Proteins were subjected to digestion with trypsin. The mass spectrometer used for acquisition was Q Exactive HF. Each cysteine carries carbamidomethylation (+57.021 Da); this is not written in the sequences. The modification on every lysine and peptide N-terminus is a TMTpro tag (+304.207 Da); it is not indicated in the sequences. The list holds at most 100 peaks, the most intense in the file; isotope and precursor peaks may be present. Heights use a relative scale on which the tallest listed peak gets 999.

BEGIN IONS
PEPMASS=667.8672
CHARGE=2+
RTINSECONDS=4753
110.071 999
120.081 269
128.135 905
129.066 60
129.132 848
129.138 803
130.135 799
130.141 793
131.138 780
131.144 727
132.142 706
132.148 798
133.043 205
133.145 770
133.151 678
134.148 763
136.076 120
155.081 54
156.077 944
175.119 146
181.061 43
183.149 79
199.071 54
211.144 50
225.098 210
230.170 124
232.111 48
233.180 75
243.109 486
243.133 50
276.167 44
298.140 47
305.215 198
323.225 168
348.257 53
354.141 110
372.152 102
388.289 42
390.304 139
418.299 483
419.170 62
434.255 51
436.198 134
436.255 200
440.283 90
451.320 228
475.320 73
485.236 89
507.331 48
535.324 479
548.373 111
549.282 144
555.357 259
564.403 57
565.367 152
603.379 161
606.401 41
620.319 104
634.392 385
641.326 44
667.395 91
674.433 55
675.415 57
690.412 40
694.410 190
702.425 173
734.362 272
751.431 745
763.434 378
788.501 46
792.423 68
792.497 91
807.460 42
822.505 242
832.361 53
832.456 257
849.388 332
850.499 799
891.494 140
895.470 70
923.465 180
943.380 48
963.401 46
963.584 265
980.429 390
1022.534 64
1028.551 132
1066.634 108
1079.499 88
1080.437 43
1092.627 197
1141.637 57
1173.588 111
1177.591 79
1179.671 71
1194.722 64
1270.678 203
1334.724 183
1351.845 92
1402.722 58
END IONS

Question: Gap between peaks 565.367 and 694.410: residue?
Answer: Gap of 129.043 observed, consistent with residue mass 129.043 for glutamate (E).

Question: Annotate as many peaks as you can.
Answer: imm. H = 110.071, imm. F = 120.081, reporter = 128.135, reporter = 129.132, reporter = 129.138, reporter = 130.135, reporter = 130.141, reporter = 131.138, reporter = 131.144, reporter = 132.142, reporter = 132.148, reporter = 133.145, reporter = 133.151, reporter = 134.148, y1 = 156.077, y2-H2O = 225.098, y2 = 243.109, internal LE = 243.133, whole tag = 305.215, y3-H2O = 354.141, y3 = 372.152, a1 = 390.304, b1 = 418.299, y4 = 485.236, b2 = 565.367, y6 = 641.326, b3 = 694.410, b4 = 751.431, a5 = 822.505, b5 = 850.499, b6 = 963.584, b7 = 1092.627, prec = 1334.724

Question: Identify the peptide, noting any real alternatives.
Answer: IFEGVLESH
How sure: 99%
Next best: none

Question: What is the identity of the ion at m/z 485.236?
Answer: Peak m/z 485.236 -> y4: the last 4 residues (LESH), charge 1+.